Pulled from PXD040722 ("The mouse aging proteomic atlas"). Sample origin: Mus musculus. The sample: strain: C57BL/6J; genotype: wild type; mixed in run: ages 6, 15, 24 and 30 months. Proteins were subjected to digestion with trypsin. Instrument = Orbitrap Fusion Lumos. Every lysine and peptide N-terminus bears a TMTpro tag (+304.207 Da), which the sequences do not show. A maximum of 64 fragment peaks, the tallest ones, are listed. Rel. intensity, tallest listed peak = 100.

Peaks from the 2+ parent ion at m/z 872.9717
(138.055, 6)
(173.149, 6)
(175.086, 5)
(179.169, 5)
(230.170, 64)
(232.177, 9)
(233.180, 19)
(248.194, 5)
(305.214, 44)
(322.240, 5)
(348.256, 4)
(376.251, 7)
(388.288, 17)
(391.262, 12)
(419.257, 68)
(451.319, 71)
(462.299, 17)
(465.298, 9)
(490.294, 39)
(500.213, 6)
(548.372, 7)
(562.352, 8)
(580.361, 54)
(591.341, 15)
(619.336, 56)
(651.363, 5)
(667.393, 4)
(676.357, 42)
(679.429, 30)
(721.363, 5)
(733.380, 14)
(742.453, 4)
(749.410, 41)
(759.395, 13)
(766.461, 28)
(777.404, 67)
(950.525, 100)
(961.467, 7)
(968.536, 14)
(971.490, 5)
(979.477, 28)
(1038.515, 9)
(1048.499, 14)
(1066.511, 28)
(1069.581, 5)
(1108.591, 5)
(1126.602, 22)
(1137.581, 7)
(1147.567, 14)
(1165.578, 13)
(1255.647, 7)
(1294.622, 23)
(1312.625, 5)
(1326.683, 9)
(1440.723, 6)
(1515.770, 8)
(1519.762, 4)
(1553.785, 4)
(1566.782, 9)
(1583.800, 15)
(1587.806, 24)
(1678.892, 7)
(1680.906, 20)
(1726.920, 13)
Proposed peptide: NAEGTW[Oxidation]SVEK, high
Mods: oxidation on W6
Elemental formula: C64[13C]14H123N15[15N]4O25
Monoisotopic mass: 1743.9289 Da
Intensity explained: 74%
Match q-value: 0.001
Protein match: Methanethiol oxidase (Selenbp1, P17563)
Precursor neutral mass: 1743.929 Da
Stretches of unproven order: none
Interpreted peaks: 305.214 [whole tag] | 391.262 [a1] | 419.257 [b1] | 451.319 [y1] | 462.299 [a2] | 490.294 [b2] | 562.352 [y2-H2O] | 580.361 [y2] | 591.341 [a3] | 619.336 [b3] | 676.357 [b4] | 679.429 [y3] | 749.410 [a5] | 759.395 [b5-H2O] | 766.461 [y4] | 777.404 [b5] | 950.525 [y5-H2O] | 961.467 [b6-H2O] | 968.536 [y5] | 979.477 [b6] | 1038.515 [a7] | 1048.499 [b7-H2O] | 1066.511 [b7] | 1069.581 [y6] | 1108.591 [y7-H2O] | 1126.602 [y7] | 1137.581 [a8] | 1147.567 [b8-H2O] | 1165.578 [b8] | 1255.647 [y8] | 1294.622 [b9] | 1326.683 [y9]